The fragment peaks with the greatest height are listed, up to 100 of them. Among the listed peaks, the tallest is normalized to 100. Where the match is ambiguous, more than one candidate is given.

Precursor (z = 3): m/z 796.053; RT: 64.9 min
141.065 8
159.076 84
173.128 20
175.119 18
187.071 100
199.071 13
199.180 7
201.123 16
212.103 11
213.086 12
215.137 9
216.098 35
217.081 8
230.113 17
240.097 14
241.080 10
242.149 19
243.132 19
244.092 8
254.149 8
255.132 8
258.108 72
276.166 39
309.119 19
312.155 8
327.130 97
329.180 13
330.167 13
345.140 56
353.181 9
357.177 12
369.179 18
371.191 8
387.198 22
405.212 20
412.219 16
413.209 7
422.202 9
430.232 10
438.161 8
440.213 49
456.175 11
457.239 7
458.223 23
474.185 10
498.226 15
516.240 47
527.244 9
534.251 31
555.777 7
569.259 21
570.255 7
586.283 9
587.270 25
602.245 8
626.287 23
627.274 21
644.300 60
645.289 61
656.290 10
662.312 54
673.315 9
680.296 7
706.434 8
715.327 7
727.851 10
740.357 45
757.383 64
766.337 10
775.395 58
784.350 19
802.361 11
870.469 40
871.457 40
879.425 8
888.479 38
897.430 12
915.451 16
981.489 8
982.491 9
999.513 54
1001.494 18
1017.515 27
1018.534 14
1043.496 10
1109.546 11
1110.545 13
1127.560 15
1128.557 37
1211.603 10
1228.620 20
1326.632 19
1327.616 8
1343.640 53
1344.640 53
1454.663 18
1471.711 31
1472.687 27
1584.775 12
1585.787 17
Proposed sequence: unassigned

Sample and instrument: The peptides result from digestion with trypsin. Acquired on Orbitrap Fusion Lumos with HCD.